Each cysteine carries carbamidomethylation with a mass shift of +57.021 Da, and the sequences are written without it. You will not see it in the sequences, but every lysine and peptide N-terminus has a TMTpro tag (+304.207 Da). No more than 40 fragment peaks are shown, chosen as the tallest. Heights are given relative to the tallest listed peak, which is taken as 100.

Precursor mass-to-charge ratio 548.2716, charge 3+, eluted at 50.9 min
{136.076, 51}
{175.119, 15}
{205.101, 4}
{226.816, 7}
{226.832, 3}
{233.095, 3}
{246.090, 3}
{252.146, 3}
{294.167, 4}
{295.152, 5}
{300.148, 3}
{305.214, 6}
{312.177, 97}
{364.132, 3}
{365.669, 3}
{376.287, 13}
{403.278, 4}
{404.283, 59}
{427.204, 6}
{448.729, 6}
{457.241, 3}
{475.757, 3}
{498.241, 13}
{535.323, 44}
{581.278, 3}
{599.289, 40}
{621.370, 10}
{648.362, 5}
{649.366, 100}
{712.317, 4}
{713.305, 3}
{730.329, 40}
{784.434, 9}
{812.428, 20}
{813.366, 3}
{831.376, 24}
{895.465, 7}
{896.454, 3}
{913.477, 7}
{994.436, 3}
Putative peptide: VMNYTMTADHR
Conf.: 0.99
Mods: only the fixed ones | Elemental formula: C63[13C]7H112N18[15N]2O21S2 | Precursor error: +0.1 ppm | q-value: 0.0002 | Protein match: Dihydrolipoamide acetyltransferase component of pyruvate dehydrogenase complex (pdhC, Q6MPR6) | Residues: 504-514 | Organism: Bdellovibrio bacteriovorus | Observed mass: 1641.793 Da
Peaks accounted for:
{136.076, 51} (imm Y)
{175.119, 15} (y1)
{205.101, 4} (y3-H2O(2+))
{226.816, 7} (?)
{226.832, 3} (?)
{233.095, 3} (internal-TM)
{246.090, 3} (internal-MN)
{252.146, 3} (?)
{294.167, 4} (y2-H2O)
{295.152, 5} (y2-NH3)
{300.148, 3} (y5(2+))
{305.214, 6} (cleaved tag)
{312.177, 97} (y2)
{364.132, 3} (?)
{365.669, 3} (y6(2+))
{376.287, 13} (a1)
{403.278, 4} (?)
{404.283, 59} (b1)
{427.204, 6} (y3)
{448.729, 6} (?)
{457.241, 3} (?)
{475.757, 3} (?)
{498.241, 13} (y4)
{535.323, 44} (b2)
{581.278, 3} (y5-H2O)
{599.289, 40} (y5)
{621.370, 10} (a3)
{648.362, 5} (?)
{649.366, 100} (b3)
{712.317, 4} (y6-H2O)
{713.305, 3} (y6-NH3)
{730.329, 40} (y6)
{784.434, 9} (a4)
{812.428, 20} (b4)
{813.366, 3} (y7-H2O)
{831.376, 24} (y7)
{895.465, 7} (b5-H2O)
{896.454, 3} (b5-NH3)
{913.477, 7} (b5)
{994.436, 3} (y8)

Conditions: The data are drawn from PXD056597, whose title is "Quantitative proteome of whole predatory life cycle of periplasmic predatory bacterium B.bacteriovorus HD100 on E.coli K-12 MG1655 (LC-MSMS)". Sample: Bdellovibrio bacteriovorus HD100. The protease used was trypsin. The instrument used was Orbitrap Fusion Lumos.